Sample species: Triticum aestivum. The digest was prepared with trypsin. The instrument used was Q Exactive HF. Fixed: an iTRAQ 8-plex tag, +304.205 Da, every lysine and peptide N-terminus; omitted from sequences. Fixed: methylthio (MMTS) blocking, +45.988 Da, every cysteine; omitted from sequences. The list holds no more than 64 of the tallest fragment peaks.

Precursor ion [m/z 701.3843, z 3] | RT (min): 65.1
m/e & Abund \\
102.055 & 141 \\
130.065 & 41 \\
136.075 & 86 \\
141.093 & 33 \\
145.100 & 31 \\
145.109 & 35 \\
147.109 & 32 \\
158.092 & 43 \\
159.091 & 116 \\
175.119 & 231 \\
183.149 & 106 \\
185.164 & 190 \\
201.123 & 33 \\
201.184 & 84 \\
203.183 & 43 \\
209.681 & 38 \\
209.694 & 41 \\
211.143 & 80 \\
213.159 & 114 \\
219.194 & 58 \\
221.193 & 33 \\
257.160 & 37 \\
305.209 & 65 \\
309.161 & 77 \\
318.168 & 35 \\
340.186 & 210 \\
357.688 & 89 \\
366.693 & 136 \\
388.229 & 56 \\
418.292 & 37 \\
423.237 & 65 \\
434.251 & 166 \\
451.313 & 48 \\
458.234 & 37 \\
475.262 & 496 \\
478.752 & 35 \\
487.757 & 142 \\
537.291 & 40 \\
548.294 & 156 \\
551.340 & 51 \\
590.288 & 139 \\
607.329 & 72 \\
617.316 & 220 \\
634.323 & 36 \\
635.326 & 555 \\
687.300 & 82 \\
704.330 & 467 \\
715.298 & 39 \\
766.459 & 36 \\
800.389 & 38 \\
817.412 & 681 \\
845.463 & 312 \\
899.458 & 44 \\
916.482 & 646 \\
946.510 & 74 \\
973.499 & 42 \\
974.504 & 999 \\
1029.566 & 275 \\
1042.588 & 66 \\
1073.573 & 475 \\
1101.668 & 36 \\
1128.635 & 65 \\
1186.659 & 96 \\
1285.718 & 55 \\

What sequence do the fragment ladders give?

Precursor m/z 701.3843 at 3+ works out to 2101.131 Da neutral mass.

From the C-terminus, the y series, with water plus one proton (19.018) as its origin:
y1 175.119: +156.101 = R
y 388.229: +213.110 = a mass that would fit G + R, or N + V
y 475.262: +87.033 = S
y 590.288: +115.026 = D
y 704.330: +114.042 = N
y 817.412: +113.082 = L/I
y 916.482: +99.070 = V
y 1029.566: +113.084 = L/I
y 1128.635: +99.069 = V
The gap from the last y ion to the whole peptide (MH+) is 973.50, which corresponds to a gap (residues unknown)

Series: b; read from: N-terminus; start: a proton (1.007):
b1 434.251: +433.244 = E with the terminal +304.21
b2 548.294: +114.043 = N
b3 635.326: +87.032 = S
b5 845.463: +210.137 = a mass that would fit L/I + P
b6 974.504: +129.041 = E
b7 1073.573: +99.069 = V
b8 1186.659: +113.086 = L/I
b9 1285.718: +99.059 = V

So far the sequence reads ENS[210.137 Da]EVLVLNDS[213.110 Da]R, with masses in place of the unread parts. Mass does not tell L from I, so L stands for either.

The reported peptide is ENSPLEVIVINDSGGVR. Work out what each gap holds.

- PL: calculated 210.137, observed 210.137
- GGV: calculated 213.111, observed 213.110
Total: 2101.132 Da calculated, 2101.131 Da from the precursor.

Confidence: 0.99
Peak assignments: {"y1+": 175.119, "y4+": 388.229, "y5+": 475.262, "y6+": 590.288, "y7+": 704.330, "y8+": 817.412, "y9+": 916.482, "y10+": 1029.566, "y11+": 1128.635, "b1+": 434.251, "b2+": 548.294, "b3+": 635.326, "b5+": 845.463, "b6+": 974.504, "b7+": 1073.573, "b8+": 1186.659, "b9+": 1285.718, "y1-NH3+": 158.092, "y2-NH3+": 257.160, "y5-NH3+": 458.234, "y7-NH3+": 687.300, "y8-NH3+": 800.389, "y9-NH3+": 899.458, "b3-H2O+": 617.316, "a3+": 607.329, "a6+": 946.510, "int(PL-CO)": 183.149, "int(VI-CO)": 185.164, "int(PL)": 211.143, "int(VI)": 213.159, "int(PLE)": 340.186, "E immonium": 102.055}